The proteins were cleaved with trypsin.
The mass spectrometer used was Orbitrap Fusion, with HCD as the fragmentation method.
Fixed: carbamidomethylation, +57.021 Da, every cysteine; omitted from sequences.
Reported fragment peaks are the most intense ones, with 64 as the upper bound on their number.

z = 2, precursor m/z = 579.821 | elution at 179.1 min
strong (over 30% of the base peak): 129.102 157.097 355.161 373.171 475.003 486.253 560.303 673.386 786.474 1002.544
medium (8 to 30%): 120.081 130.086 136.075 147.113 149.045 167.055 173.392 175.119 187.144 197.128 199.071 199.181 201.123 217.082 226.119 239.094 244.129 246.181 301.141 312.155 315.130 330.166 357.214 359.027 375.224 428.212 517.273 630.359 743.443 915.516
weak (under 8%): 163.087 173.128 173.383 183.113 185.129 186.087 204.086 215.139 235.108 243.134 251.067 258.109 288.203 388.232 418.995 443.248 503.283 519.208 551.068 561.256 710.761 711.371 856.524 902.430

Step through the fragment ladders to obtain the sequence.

The precursor m/z of 579.821 at charge 2+ translates to a neutral mass of 1157.627 Da.

Here is the y series, read from the C-terminus and starting from water plus a proton (19.018):
y1 147.113: +128.095 = K
y2 246.181: +99.068 = V
y3 375.224: +129.043 = E
y4 503.283: +128.059 = Q
y5 560.303: +57.020 = G
y6 673.386: +113.083 = L/I
y7 786.474: +113.088 = L/I
y8 915.516: +129.042 = E
y9 1002.544: +87.028 = S
Step from the last y ion to MH+: 156.09 = a gap, perhaps R, or G + V

Beginning at a proton (1.007), read the b ions from the N-terminus:
b(n) 157.097: +156.090 = a gap, perhaps R, or G + V
b(n) 244.129: +87.032 = S
b(n) 373.171: +129.042 = E
b(n) 486.253: +113.082 = L/I

From these steps alone: [156.090]SELLGQEVK. Any L could be I.

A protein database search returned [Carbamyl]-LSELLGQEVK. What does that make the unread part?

156.090 = [Carbamyl]-L (calculated 156.090)
Whole peptide: calculated 1157.629 Da, measured 1157.627.

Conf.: 0.90
Annotation:
- 129.10: a1
- 130.09: y1-17
- 147.11: y1
- 157.10: b1
- 186.09: int GQ
- 199.07: int SE-18
- 215.14: int EL-28
- 217.08: int SE
- 226.12: b2-18
- 243.13: int EL
- 244.13: b2
- 246.18: y2
- 258.11: int QE
- 312.16: int SEL-18
- 315.13: int GQE
- 330.17: int SEL
- 355.16: b3-18
- 357.21: y3-18
- 373.17: b3
- 375.22: y3
- 428.21: int LGQE
- 443.25: int SELL
- 486.25: b4
- 503.28: y4
- 560.30: y5
- 673.39: y6
- 786.47: y7
- 915.52: y8
- 1002.54: y9